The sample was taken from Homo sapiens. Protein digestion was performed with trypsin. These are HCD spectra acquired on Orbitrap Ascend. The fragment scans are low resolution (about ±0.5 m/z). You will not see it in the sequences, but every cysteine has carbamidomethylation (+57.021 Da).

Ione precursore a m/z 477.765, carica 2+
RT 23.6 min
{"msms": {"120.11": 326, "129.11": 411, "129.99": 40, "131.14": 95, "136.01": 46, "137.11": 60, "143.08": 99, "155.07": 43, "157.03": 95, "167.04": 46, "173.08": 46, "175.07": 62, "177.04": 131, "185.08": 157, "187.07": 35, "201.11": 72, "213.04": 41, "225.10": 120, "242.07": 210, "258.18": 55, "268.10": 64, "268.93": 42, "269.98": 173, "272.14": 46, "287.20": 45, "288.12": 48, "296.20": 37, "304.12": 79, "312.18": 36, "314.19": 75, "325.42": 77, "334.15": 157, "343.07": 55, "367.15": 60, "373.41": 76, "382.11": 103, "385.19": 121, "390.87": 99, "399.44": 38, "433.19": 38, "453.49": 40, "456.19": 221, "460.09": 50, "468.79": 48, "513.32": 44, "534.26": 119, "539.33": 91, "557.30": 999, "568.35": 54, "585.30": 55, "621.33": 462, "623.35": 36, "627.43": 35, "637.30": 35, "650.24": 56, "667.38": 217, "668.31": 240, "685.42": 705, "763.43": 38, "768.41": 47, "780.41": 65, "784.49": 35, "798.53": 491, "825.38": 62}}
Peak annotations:
| m/z | ion |
|---|---|
| 185.08 | y1 |
| 314.19 | y2 |
| 385.19 | y3 |
| 456.19 | y4 |
| 557.30 | y5 |
| 685.42 | y6 |
| 798.53 | y7 |
| 157.03 | b2 |
| 167.04 | y1-H2O |
| 296.20 | y2-H2O |
| 367.15 | y3-H2O |
| 539.33 | y5-H2O |
| 667.38 | y6-H2O |
| 668.31 | y6-NH3 |
| 334.15 | y6-H2O 2+ |
| 780.41 | y7-H2O |
| 390.87 | y7-H2O 2+ |
| 623.35 | b7-H2O |
| 129.11 | a2 |
| 242.07 | a3 |
Best match: GVLQTAAER[Label:13C(6)15N(4)]
Confidence: firm, 99%
Monoisotopic mass: 953.5170 Da | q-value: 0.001 | Taxon: Homo sapiens | Residues the ladder does not order: G1-V2